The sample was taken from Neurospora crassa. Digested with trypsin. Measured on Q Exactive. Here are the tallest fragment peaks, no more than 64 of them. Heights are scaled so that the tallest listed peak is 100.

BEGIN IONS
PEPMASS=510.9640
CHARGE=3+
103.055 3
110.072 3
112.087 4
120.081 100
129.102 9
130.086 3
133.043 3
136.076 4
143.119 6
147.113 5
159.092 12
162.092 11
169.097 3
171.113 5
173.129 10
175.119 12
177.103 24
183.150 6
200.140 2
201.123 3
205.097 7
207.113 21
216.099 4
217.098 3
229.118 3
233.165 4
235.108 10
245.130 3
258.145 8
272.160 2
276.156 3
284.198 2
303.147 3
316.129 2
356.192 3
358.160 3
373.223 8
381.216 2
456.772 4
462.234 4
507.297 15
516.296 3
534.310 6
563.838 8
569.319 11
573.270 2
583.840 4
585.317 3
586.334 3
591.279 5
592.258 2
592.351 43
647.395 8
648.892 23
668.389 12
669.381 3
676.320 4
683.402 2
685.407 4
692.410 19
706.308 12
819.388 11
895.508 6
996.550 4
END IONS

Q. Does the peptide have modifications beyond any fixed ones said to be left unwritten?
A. No, there is none to report.

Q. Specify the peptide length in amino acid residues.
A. The peptide has 14 residues.

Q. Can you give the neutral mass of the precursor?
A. From (m/z − 1.00728) × 3 we get 1529.870 Da.

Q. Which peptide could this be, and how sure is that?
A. FSLGLTNIVGRPTR
Match probability: 0.99

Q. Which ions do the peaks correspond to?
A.
- immonium R-NH3, 112.087
- immonium F, 120.081
- internal LG-CO, 143.119
- internal LG, 171.113
- internal SL-CO, 173.129
- y1, 175.119
- internal SL, 201.123
- a2, 207.113
- internal TN, 216.099
- b2-H2O, 217.098
- b2, 235.108
- internal SLG, 258.145
- internal GLT, 272.160
- internal LGL, 284.198
- y3-NH3, 356.192
- y3, 373.223
- y8^2, 456.772
- y9^2, 507.297
- y10^2, 563.838
- y5-NH3, 569.319
- y11-NH3^2, 583.840
- y11^2, 592.351
- y12^2, 648.892
- y6-NH3, 668.389
- y13-H2O^2, 683.402
- y6, 685.407
- y13^2, 692.410
- y8-NH3, 895.508
- y9-NH3, 996.550

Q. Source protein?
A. G/U mismatch-specific DNA glycosylase (NCU02098, Q7SDB2), residues 204 to 217.

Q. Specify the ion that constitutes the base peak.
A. For m/z 120.081, the assignment is immonium F: the immonium ion of phenylalanine.